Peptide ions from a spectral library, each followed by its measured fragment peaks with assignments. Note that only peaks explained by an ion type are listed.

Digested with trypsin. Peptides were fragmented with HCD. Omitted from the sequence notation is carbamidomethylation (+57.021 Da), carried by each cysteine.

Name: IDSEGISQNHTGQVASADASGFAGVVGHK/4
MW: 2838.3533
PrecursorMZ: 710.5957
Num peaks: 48
159.076 27 internal TG
187.071 18 internal EG
189.087 18 internal SE-CO
195.087 22 internal GH
199.071 11 internal SE-H2O
201.123 59 a2
203.066 9 internal DS
216.098 9 internal SQ
217.081 25 internal SE
229.118 100 b2
266.160 15 y2-H2O
274.103 47 internal SEG
284.172 20 y2
298.139 11 b3-H2O
316.151 19 b3
341.193 35 y3
345.139 13 internal ASAD
389.129 15 internal DSEG
427.179 13 b4-H2O
436.243 10 y9++
440.262 30 y4
445.192 11 b4
502.212 16 b5
596.350 52 y6
615.293 13 b6
651.826 9 y14++
653.566 15 y27++++
653.817 14 y27++++ isotope
667.388 51 y7
684.313 15 b13++
687.344 11 y15++
706.093 46 parent-H2O++++
706.342 97 parent-NH3++++
706.593 64 parent-NH3++++ isotope
733.847 10 b14++
742.359 64 y23+++
780.056 12 y24+++
799.061 64 y25+++
814.455 18 y8
842.078 15 y26+++
871.087 91 y27+++
909.430 41 y28+++
958.511 51 y10
1029.547 17 y11
1113.032 10 y23++
1144.574 24 y12
1215.607 11 y13
1302.645 15 y14
Certainty: high, 99%

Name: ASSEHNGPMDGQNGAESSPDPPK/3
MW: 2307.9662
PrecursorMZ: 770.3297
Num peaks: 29
155.083 4 internal GP
173.056 7 internal DG
186.085 5 internal GQ
213.087 7 internal PD
244.165 30 y2
341.218 100 y3
549.757 7 y11++
553.298 11 y5
606.243 9 b12++
626.254 7 b6
640.330 7 y6
642.298 7 y13++
663.265 6 b13++
683.272 11 b7
691.772 8 b14++
718.780 5 b15-NH3++
719.281 6 b15-NH3++ isotope
727.288 7 b15++
727.360 19 y7
764.657 24 parent-NH3+++
856.406 23 y8
911.364 6 b9
927.447 6 y9
984.463 17 y10
984.880 8 b20++
1026.396 12 b10
1083.422 6 b11
1098.500 19 y11
1211.481 11 b12
Certainty: high, 99%